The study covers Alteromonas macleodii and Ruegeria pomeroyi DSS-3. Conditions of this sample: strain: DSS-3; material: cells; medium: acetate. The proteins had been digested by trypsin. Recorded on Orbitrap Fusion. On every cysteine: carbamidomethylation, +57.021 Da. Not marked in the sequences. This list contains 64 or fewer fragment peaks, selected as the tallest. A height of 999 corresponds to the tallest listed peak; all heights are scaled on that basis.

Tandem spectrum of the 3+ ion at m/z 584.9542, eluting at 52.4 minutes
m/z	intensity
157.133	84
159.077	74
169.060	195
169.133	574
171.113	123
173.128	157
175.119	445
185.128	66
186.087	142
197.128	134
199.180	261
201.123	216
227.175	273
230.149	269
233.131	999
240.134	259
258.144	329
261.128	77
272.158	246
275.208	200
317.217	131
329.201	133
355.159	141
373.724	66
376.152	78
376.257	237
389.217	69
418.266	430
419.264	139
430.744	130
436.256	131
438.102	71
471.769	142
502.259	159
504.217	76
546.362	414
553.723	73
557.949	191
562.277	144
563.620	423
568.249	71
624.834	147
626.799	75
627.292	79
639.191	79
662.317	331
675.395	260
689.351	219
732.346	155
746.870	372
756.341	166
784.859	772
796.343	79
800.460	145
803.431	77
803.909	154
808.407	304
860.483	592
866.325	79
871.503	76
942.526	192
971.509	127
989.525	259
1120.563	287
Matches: {"M[+15.9949]IDEKMEGGAEGLTKK": 0.99}
Mods: oxidation on M1 | Calculated mass: 1751.8434 Da | Precursor mass error: -1.5 ppm | Explained intensity: 41% | Cleavages seen: 11 of 15 | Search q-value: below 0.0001 | Protein match: Small ribosomal subunit protein uS2 (rpsB, Q5LRZ4) | Location: 118-133 | Taxon: Ruegeria pomeroyi
Explained peaks:
186.087	GGA internal
197.128	b2-CH4SO
233.131	a2
261.128	b2
272.158	GLT internal
275.208	y2
329.201	y6-H2O²⁺
373.724	y7²⁺
376.152	b3
376.257	y3
430.744	y9²⁺
504.217	b9²⁺
546.362	y5
563.620	parent-CH4SO³⁺
624.834	y12²⁺
675.395	y6
689.351	y13²⁺
746.870	y14²⁺
860.483	y9
971.509	y10-H2O
989.525	y10
1120.563	y11